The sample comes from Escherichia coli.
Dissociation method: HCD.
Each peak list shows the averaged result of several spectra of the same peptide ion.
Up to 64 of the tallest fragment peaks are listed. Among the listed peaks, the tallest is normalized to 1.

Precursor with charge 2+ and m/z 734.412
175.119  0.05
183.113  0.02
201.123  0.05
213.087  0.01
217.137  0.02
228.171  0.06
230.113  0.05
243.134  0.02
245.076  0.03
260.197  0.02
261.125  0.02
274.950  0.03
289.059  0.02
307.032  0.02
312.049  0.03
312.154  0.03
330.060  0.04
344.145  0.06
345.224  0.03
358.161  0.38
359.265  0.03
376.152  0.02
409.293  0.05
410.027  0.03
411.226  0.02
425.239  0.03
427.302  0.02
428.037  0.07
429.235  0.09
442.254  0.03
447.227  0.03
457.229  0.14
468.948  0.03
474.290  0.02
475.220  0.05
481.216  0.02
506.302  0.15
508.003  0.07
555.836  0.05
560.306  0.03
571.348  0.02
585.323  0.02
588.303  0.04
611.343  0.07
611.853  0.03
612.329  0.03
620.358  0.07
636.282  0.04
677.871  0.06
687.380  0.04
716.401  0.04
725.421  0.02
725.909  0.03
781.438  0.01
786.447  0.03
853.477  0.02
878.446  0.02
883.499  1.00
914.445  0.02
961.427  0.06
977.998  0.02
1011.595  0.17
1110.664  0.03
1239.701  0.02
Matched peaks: 175.12: y1 +R, 345.22: y3 +AV, 687.38: y6 +NVE, 786.45: y7 +V, 883.50: y8 +P, 442.25: y8++, 1011.60: y9 +K, 506.30: y9++, 1110.66: y10 +V, 555.84: y10++, 1239.70: y11 +E, 620.36: y11++, 677.87: y12++ +D, 358.16: b3 +IDE, 457.23: b4 +V, 585.32: b5 +K, 781.44: b7 +PV, 201.12: a2, 429.24: a4, 228.17: internal VK, 245.08: internal DE, 344.15: internal DEV
Leading candidate: IDEVKPVNVEAVR
Confidence: 99%
Other possibilities: none
Elemental formula: C64H110N18O21
Bonds covered: 9 of 12
Protein: Modulator of FtsH protease HflK (hflK, P0ABC7)
Residues: 129-141
Order not fixed by the main ion series: N8-E10, A11-V12